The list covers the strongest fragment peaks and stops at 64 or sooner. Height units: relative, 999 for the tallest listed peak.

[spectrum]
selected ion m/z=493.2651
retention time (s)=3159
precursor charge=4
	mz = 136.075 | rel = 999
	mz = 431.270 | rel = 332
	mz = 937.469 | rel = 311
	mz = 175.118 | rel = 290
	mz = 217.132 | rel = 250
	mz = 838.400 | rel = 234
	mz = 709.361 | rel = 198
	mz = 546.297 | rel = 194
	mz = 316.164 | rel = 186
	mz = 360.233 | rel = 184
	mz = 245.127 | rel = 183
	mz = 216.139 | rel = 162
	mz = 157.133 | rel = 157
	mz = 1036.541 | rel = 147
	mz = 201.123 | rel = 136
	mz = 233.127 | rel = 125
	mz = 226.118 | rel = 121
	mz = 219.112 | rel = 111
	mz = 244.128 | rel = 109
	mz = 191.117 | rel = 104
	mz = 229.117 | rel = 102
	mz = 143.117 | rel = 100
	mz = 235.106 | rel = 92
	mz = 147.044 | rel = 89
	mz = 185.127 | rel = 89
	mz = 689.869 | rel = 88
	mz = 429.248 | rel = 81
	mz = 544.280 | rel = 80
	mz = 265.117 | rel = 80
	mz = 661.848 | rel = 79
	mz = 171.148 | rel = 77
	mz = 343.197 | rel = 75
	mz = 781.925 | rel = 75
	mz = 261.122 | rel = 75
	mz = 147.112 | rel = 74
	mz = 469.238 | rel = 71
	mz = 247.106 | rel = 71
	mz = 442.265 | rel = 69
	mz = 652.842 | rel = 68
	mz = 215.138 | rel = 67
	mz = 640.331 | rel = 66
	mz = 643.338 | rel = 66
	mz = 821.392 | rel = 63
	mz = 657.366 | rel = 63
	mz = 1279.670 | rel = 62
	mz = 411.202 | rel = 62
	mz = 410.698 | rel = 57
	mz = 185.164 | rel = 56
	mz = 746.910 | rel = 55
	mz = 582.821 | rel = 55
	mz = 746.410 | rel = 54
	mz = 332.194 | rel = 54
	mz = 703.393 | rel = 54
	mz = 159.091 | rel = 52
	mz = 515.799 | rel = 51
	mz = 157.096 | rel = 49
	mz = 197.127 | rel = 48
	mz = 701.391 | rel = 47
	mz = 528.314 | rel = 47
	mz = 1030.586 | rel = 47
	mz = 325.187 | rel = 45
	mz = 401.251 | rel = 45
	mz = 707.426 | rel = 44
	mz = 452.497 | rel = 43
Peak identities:
- 136.075: Imm-Y
- 157.133: internal AL-CO
- 175.118: y1+
- 185.127: internal AL
- 191.117: internal FA-CO
- 201.123: internal VE-CO
- 216.139: y4++
- 217.132: internal PF-CO
- 219.112: internal FA
- 229.117: internal VE
- 233.127: a2+
- 244.128: internal DK
- 245.127: internal PF
- 261.122: b2+
- 316.164: internal PFA
- 332.194: internal FAL
- 343.197: internal VDK
- 360.233: y3+
- 410.698: y7-H2O++
- 429.248: internal PFAL
- 431.270: y4+
- 442.265: internal VDKV
- 452.497: y16++++
- 469.238: y8++
- 528.314: internal PFALV
- 546.297: y5+
- 582.821: y10++
- 640.331: y11++
- 643.338: internal PFALVD
- 689.869: y12++
- 709.361: y6+
- 746.410: y13++
- 746.910: y13++ iso1
- 781.925: y14++
- 838.400: y7+
- 937.469: y8+
- 1036.541: y9+
- 1279.670: y11+
Possible sequences:
1. YPFALVDKVVEYDAGKR (prob. 0.99)
Precursor mass error: +0.2 ppm | Matched intensity: 77% | Bonds covered: 15 of 16 | Species: Phaeodactylum tricornutum | Stretches of unproven order: G15-K16

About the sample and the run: The sample material stems from Phaeodactylum tricornutum. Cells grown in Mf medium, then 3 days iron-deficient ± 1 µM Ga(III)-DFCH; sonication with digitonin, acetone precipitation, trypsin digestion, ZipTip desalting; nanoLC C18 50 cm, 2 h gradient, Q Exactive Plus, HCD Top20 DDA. The sample: material: cells. Cleaved with trypsin. The spectra were recorded on Q Exactive Plus.